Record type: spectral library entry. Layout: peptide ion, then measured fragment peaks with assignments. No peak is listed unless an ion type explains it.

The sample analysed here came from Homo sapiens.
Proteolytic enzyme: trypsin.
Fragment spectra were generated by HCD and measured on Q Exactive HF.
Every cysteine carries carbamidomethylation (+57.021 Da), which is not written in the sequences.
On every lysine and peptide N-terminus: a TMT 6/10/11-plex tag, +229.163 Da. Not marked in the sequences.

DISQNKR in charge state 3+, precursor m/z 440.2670
112.087 12 immonium R-NH3
158.092 10 y1-NH3+
175.119 46 y1+
230.170 100 cleaved tag
315.200 6 y3-NH3++
345.197 65 b1+
430.287 23 a2+
431.258 10 y5++
458.281 42 b2+
487.801 39 y6++
515.350 6 y2-NH3+
517.318 6 a3+
527.303 17 b3-H2O+
545.314 29 b3+
629.394 9 y3-NH3+
645.377 5 a4+
673.371 14 b4+
787.416 9 b5+
861.510 5 y5+
ID confidence: 99%

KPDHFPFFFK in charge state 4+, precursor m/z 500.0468
110.072 17 immonium H
120.081 62 immonium F
217.134 19 FP-CO internal
230.170 20 cleaved tag
245.128 6 FP internal
294.218 4 b1++
312.860 4 b4+++
350.145 1 PDH internal
376.276 29 y1+
400.257 100 b3++
459.781 2 b4-H2O++
468.787 39 b4++
523.344 24 y2+
542.321 7 b5++
559.433 1 a1+
587.428 5 b1+
670.412 17 y3+
799.508 3 b3+
817.481 6 y4+
914.534 2 y5+
936.567 1 b4+
ID confidence: 99%